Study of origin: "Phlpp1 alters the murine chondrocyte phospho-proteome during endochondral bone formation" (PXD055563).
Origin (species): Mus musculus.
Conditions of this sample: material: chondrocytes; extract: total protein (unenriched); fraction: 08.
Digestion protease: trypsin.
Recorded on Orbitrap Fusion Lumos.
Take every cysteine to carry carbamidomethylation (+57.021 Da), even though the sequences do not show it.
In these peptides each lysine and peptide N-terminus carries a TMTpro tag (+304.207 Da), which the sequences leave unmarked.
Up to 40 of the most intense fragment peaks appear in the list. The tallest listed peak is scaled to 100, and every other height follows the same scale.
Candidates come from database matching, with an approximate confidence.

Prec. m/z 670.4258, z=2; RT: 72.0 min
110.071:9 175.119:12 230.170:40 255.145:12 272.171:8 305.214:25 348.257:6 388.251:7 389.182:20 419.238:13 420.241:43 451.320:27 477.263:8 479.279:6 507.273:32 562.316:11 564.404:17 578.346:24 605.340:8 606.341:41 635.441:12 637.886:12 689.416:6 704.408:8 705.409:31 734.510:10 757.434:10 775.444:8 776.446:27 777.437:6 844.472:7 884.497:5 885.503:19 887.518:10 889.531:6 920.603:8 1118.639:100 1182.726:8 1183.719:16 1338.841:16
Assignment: DSVVALK
Conf.: very high, 98%
Precursor error: +0.2 ppm | Backbone bonds with an ion: 6 of 6 | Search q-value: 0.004 | From protein: Collagen alpha-3(VI) chain (Col6a3, E9PWQ3) | Organism: Mus musculus | Neutral mass: 1338.837 Da | Stretches of unproven order: none
Ion assignments:
ion	m/z
y1	451.320
y2	564.404
y3	635.441
y4	734.510
y6	920.603
b1	420.241
b2	507.273
b3	606.341
b4	705.409
b5	776.446
b6	889.531
a2	479.279
a3	578.346
tag ion	305.214